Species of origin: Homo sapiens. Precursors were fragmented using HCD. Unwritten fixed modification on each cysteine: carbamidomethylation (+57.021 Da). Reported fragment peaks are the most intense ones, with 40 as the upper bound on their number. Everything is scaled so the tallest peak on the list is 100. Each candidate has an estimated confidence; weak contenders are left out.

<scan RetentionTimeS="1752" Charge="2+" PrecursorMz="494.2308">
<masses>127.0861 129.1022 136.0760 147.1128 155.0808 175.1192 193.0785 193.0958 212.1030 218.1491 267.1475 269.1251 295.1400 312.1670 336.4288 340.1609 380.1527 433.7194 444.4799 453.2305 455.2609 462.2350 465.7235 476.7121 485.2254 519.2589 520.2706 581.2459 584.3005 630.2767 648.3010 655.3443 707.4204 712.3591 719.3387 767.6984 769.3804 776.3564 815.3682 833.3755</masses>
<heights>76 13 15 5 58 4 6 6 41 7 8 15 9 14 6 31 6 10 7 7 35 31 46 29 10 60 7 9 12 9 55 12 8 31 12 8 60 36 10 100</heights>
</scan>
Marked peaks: 833.3755 [y9], 127.0861 [a2], 519.2589 [y5], 769.3804 [y9-CH4SO], 155.0808 [b2], 648.3010 [y6], 465.7235 [y10 2+], 212.1030 [b3], 776.3564 [y8], 455.2609 [y5-CH4SO], 712.3591 [y8-CH4SO], 462.2350 [y4], 340.1609 [b5], 269.1251 [b4], 312.1670 [a5], 129.1022 [y1-H2O], 719.3387 [y7], 655.3443 [y7-CH4SO], 584.3005 [y6-CH4SO], 485.2254 [precursor-H2O 2+], 433.7194 [y10-CH4SO 2+], 815.3682 [y9-H2O], 218.1491 [y2], 147.1128 [y1]
Rank 1: GPGGAEGPM(+15.99)AK 0.99
Explained intensity: 84% | Bond coverage: 9 of 10 | Protein: Ubiquitin-conjugating enzyme E2 S (UBE2S, Q16763) | Observed mass: 986.447 Da | Order not fixed by the main ion series: P8-M9